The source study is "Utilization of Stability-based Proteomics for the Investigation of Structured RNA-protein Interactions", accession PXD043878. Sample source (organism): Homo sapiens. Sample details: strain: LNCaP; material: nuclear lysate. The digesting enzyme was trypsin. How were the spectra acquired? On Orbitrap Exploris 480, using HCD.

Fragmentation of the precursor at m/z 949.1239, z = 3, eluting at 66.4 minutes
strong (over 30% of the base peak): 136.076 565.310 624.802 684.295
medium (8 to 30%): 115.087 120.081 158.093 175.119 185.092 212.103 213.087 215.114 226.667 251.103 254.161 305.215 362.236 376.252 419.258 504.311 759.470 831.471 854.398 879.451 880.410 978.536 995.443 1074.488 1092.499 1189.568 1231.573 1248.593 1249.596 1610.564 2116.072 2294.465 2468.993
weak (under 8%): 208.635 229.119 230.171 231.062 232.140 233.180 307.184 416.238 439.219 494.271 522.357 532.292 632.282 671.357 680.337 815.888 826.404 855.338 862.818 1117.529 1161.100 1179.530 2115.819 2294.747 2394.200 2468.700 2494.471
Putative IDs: {"(tmtpro)-GGPPFAFVEFEDPRDAEDAVYGR": 0.99}
Modified residues: a TMTpro tag on the N-terminus
Calculated monoisotopic mass: 2844.3680 Da
Bond coverage: 12 of 22
From protein: Serine/arginine-rich splicing factor 1 (SRSF1, Q07955)
Protein positions: 52-74
Protein's organism: Homo sapiens
Neutral mass: 2844.350 Da
Order not fixed by the main ion series: P3-A6, V8-D12, P13-R14, A16-E17, V20-Y21
Interpreted peaks:
mz,ion
120.081,Imm-F
136.076,Imm-Y
158.093,y1-NH3
175.119,y1
185.092,int DP-CO
213.087,int DP
215.114,y2-NH3
229.119,int VE
232.140,y2
254.161,int PR
305.215,whole tag
362.236,b1
419.258,b2
494.271,y4
565.310,y5
624.802,y11++
680.337,y6
684.295,int PRDAED
831.471,b6
880.410,y8
978.536,b7
995.443,y9
1231.573,y11-NH3
1248.593,y11
1249.596,y11 isotope